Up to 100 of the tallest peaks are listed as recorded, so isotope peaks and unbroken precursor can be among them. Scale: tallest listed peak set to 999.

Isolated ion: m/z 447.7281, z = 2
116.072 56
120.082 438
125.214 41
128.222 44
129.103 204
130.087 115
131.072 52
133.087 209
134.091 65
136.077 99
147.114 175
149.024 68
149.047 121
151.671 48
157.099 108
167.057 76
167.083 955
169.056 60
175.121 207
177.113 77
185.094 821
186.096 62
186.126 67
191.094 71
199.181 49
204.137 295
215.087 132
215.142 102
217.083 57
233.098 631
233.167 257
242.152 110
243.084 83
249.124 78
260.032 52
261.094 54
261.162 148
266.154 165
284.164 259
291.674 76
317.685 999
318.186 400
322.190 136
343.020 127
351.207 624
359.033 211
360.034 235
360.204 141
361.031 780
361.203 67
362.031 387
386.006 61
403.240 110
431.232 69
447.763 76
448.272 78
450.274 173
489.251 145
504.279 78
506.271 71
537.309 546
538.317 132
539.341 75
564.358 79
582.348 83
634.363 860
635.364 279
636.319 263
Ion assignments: y1 +K = 147.114 | y2 +G = 204.137 | y3 +F = 351.207 | y4 +V = 450.274 | y5 +S = 537.309 | y6 +P = 634.363 | y6 2+ = 317.685 | b2 +EM = 261.094 | y1-H2O = 129.103 | y1-NH3 = 130.087 | y2-H2O = 186.126 | b2-H2O = 243.084 | a2 = 233.098 | internal PSV-H2O = 266.154 | internal PSV = 284.164 | internal PSVF = 431.232 | Imm-F = 120.082 | y6 2+ M+1 = 318.186 | y5 M+1 = 538.317 | y6 M+1 = 635.364
ID: EMPSVFGK 99%
Chemical formula: C40H63N9O12S
Calculated mass: 893.4317 Da
Error: +11.1 ppm
Share of listed intensity explained: 47%
Backbone bonds with an ion: 6 of 7
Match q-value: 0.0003

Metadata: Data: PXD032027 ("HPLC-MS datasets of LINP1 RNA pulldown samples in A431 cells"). The sample derives from Homo sapiens. The sample: strain: A431; extract: RNA pulldown, in-gel tryptic digest. The enzyme used for digestion was trypsin. The peptide ions were fragmented by HCD; the mass spectrometer was Orbitrap Fusion.